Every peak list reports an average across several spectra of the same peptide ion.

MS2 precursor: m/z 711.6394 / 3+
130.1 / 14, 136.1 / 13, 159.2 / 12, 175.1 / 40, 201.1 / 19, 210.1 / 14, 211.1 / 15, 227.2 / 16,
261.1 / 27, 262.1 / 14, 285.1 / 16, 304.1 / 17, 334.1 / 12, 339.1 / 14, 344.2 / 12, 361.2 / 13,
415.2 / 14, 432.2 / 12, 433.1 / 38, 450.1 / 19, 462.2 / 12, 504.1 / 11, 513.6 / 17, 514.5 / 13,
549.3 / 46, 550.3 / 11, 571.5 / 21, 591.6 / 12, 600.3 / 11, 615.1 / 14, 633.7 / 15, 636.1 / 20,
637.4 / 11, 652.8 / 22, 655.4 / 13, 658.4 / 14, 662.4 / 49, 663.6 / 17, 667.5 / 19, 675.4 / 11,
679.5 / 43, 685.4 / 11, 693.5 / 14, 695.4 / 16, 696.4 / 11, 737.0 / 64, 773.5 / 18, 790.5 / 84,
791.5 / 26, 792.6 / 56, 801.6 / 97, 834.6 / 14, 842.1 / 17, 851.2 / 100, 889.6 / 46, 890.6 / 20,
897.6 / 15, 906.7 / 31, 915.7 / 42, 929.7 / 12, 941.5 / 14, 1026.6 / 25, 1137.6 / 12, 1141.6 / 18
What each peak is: 175.1 is y1 | 304.1 is b3 | 344.2 is y3-NH3 | 361.2 is y3 | 415.2 is b4-H2O | 433.1 is b4 | 462.2 is y4 | 549.3 is y5 | 550.3 is y5+i | 571.5 is y10(2+) | 636.1 is y11(2+) | 662.4 is y6 | 663.6 is y6+i | 679.5 is y12(2+) | 737.0 is y13(2+) | 790.5 is y7 | 791.5 is y7+i | 792.6 is b14(2+) or y14-H2O(2+) | 801.6 is y14(2+) | 851.2 is y15(2+) | 889.6 is y8 | 890.6 is y8+i | 915.7 is y16(2+) | 1026.6 is y9 | 1141.6 is y10
Match: N(deam)GMEVEDSEDHVQLSTADR (very high)
Chemical formula: C84H133N25O38S; Monoisotopic mass: 2131.8964 Da; Matched intensity: 61%; Bond coverage: 15 of 18; Residues whose order the peaks leave open: N1-M3, A17-D18

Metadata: The biological material was derived from Zea mays. How were the ions fragmented? By HCD. Fragment masses are of low resolution, good to about 0.5 m/z.